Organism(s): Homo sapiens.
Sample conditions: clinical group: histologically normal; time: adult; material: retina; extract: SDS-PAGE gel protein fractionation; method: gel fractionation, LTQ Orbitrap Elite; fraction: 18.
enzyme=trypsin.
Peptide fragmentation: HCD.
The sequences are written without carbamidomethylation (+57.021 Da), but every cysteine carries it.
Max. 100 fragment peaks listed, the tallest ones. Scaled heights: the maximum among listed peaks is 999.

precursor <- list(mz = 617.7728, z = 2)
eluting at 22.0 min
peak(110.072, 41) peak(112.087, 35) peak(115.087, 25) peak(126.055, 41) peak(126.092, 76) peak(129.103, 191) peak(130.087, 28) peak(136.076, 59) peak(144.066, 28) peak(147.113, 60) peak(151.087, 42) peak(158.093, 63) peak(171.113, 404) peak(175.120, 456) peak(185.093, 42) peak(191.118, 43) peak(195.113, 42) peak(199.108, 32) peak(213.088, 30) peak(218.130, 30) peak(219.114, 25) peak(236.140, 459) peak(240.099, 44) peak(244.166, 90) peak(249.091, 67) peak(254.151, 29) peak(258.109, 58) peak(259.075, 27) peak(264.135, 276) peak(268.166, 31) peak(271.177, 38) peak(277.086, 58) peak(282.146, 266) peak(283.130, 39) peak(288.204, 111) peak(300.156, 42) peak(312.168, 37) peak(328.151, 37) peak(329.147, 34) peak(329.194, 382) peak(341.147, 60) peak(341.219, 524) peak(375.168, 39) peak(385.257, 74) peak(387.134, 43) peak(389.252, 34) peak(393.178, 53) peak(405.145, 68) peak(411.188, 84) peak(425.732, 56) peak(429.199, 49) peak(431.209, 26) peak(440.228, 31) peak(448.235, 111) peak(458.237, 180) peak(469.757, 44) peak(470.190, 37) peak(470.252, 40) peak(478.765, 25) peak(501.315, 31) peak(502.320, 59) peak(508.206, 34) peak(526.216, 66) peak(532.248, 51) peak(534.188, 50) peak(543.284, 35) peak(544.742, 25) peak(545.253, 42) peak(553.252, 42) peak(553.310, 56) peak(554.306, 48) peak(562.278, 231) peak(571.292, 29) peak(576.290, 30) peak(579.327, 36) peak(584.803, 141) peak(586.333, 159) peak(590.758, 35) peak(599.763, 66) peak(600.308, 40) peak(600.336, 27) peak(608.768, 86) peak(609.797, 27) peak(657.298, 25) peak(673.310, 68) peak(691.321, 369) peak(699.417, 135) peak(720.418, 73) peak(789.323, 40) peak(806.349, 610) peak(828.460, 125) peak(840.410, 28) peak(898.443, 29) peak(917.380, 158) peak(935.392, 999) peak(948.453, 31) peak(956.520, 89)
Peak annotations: 175.120: y1 +R; 288.204: y2 +L; 448.235: y3 +C; 562.278: y4 +N; 691.321: y5 +E; 806.349: y6 +D; 935.392: y7 +E; 532.248: y8++ +K; 300.156: b2 +[+42.0106]-EK; 429.199: b3 +E; 158.093: y1-NH3; 271.177: y2-NH3; 431.209: y3-NH3; 545.253: y4-NH3; 673.310: y5-H2O; 789.323: y6-NH3; 917.380: y7-H2O; 282.146: b2-H2O; 283.130: b2-NH3; 411.188: b3-H2O; 526.216: b4-H2O; 144.066: a1; 608.768: p-H2O++; 112.087: imm(R-NH3)
Putative peptide: [+42.0106]-EKEDENCLR (99%)
Mods: acetylation on the N-terminus
Molecular formula: C48H79N15O21S
Theoretical neutral mass: 1233.5296 Da
Mass error: +1.2 ppm
Matched intensity: 42%
Backbone bonds with an ion: 8 of 8
From protein: Phosducin (PDC, P20941)
Measured neutral mass: 1233.531 Da